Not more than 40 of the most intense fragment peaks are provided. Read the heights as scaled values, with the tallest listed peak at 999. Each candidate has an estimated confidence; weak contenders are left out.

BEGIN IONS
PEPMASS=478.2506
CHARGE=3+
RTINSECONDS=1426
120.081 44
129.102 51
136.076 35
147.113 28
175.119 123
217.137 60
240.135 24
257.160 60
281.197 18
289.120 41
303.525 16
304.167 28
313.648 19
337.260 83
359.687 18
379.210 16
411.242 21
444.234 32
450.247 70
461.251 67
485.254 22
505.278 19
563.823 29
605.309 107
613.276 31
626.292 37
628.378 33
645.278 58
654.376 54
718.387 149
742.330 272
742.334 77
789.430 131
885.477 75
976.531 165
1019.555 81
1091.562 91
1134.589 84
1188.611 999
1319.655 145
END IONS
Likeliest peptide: LMPDREQIAGFR (confidence 0.99)
Modifications: none
Formula: C62H101N19O18S
Theoretical neutral mass: 1431.7293 Da
Matched intensity: 50%
Backbone bonds with an ion: 7 of 11
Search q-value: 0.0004
Neutral mass: 1431.730 Da
Order taken from the database: R5-I8, G10-F11
Annotated peaks:
m/z 120.081: imm(F)
m/z 175.119: y1
m/z 217.137: a2
m/z 379.210: y3
m/z 450.247: y4
m/z 626.292: internal PDREQ
m/z 976.531: y8
m/z 1091.562: y9
m/z 1188.611: y10
m/z 1319.655: y11

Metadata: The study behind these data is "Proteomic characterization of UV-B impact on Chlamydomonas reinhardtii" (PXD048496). The origin of the sample is Chlamydomonas reinhardtii. Recorded for this sample: material: cells, membrane-enriched pellet; treatment: control (UV-B blocked); time: 16 h; medium: High Salt Medium. Protease: trypsin. For these measurements the instrument was Q Exactive HF.